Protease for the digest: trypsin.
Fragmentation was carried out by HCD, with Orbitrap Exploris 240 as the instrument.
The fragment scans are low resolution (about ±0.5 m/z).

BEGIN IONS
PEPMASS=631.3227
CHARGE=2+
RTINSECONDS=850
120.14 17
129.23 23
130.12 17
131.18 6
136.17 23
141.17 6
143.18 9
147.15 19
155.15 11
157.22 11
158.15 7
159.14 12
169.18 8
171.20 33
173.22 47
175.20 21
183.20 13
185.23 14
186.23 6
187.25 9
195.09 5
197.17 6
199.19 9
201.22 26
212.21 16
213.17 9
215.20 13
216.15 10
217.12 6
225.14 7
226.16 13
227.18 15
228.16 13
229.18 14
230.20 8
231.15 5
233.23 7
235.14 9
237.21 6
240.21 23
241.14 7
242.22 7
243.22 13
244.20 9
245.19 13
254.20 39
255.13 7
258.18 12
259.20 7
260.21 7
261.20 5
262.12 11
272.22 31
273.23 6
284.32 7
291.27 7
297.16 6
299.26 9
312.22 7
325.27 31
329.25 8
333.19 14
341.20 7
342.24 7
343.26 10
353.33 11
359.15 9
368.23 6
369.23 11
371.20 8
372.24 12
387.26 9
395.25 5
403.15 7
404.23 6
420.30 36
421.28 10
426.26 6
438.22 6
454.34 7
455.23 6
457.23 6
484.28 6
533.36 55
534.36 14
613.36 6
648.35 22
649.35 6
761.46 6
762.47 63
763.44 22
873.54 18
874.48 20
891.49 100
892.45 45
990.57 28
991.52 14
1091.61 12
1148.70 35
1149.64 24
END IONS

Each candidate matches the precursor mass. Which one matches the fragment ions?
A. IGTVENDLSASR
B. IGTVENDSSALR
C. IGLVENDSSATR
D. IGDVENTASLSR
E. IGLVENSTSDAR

A fits best. The b and y ion matches total 14 for A, 12 for B, 5 for C, 6 for D and 5 for E.

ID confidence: 99%
Interpreted peaks:
a2: 143.18
y1-H2O: 157.22
b2: 171.20
y1: 175.20
y2-NH3: 245.19
b3-H2O: 254.20
y2: 262.12
b3: 272.22
y3: 333.19
a4: 343.26
b4-H2O: 353.33
b4: 371.20
y4: 420.30
y4 isotope: 421.28
y5: 533.36
y5 isotope: 534.36
y6: 648.35
y6 isotope: 649.35
y7: 762.47
y7 isotope: 763.44
y8-NH3: 874.48
y8: 891.49
y8 isotope: 892.45
y9: 990.57
y9 isotope: 991.52
y10: 1091.61
y11: 1148.70
y11 isotope: 1149.64